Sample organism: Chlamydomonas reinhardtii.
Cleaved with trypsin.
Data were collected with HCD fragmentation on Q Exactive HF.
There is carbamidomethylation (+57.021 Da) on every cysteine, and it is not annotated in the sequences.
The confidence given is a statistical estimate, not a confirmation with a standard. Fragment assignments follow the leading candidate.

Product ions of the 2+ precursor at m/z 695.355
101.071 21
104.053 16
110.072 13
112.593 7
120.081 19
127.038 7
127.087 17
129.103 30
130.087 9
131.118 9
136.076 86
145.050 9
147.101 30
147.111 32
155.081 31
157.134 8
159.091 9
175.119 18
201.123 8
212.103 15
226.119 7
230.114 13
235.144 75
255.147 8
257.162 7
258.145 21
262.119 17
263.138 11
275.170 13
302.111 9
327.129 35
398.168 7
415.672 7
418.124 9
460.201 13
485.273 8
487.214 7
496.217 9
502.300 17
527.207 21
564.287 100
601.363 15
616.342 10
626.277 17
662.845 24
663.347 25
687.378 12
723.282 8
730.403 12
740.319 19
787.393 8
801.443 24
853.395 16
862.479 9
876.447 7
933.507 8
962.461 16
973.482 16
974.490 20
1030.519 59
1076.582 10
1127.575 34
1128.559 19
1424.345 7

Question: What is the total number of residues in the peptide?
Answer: Residues: 13.

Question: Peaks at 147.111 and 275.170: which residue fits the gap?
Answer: The separation is 128.059, consistent with glutamine (Q) at residue mass 128.059.

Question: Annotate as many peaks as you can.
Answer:
147.111: y1
275.170: y2
502.300: y4
601.363: y5
730.403: y6
801.443: y7
973.482: y9
1030.519: y10
1127.575: y11
564.287: y11^2
263.138: b2
129.103: y1-H2O
130.087: y1-NH3
257.162: y2-H2O
258.145: y2-NH3
485.273: y4-NH3
235.144: a2
127.087: internal PG-CO
155.081: internal PG
212.103: internal PGG
327.129: internal PGGD
398.168: internal PGGDA
527.207: internal PGGDAE
101.071: Q immonium
136.076: Y immonium

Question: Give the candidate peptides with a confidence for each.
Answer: VYPGGDAEVNLQK (prob. 99%)